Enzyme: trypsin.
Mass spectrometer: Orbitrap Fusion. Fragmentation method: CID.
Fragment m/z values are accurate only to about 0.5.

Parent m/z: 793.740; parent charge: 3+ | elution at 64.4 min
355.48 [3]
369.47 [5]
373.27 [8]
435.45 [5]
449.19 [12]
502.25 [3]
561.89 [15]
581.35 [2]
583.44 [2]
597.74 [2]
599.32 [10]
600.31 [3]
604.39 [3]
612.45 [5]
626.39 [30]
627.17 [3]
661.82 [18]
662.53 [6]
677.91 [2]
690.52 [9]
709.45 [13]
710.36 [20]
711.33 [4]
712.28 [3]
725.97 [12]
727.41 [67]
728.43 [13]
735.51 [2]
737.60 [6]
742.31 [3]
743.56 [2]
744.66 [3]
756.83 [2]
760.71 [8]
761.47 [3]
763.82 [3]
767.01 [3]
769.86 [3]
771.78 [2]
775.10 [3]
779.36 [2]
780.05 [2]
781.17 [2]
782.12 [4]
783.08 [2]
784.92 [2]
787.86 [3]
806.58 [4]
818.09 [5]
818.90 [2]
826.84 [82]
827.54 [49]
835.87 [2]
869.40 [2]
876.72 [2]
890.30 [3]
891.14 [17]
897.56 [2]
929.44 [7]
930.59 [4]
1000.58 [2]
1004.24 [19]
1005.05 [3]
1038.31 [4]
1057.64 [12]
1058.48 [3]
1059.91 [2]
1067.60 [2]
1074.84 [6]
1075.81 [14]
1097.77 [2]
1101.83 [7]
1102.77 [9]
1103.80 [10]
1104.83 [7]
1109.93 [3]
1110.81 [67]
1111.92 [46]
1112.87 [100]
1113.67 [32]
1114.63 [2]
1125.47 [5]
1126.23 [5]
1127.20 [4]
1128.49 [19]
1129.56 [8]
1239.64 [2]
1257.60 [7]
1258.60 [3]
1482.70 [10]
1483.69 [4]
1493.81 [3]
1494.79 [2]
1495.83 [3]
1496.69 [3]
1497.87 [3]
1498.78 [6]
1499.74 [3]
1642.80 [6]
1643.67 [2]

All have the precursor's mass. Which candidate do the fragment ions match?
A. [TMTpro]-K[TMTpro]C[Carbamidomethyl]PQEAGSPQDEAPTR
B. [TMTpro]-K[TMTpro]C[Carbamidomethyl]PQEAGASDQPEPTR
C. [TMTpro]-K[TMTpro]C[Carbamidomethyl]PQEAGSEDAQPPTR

Option B: [TMTpro]-K[TMTpro]C[Carbamidomethyl]PQEAGASDQPEPTR.

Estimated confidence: high, 99%
Peak annotations:
373.27,y3
449.19,b2²⁺
502.25,y4
561.89,b4²⁺
581.35,y5-H2O
599.32,y5
600.31,y5 isotope
626.39,b5²⁺
661.82,b6²⁺
690.52,b7²⁺
709.45,a1 or y6-H2O
710.36,y6-NH3
711.33,y6-NH3 isotope
725.97,b8²⁺
727.41,y6
728.43,y6 isotope
737.60,b1
826.84,b10²⁺
891.14,b11²⁺
897.56,b2
929.44,y8
1000.58,y9
1004.24,b13²⁺
1057.64,y10
1058.48,y10 isotope
1128.49,y11
1129.56,y11 isotope
1257.60,y12
1258.60,y12 isotope
1482.70,y14
1483.69,y14 isotope
1642.80,y15
1643.67,y15 isotope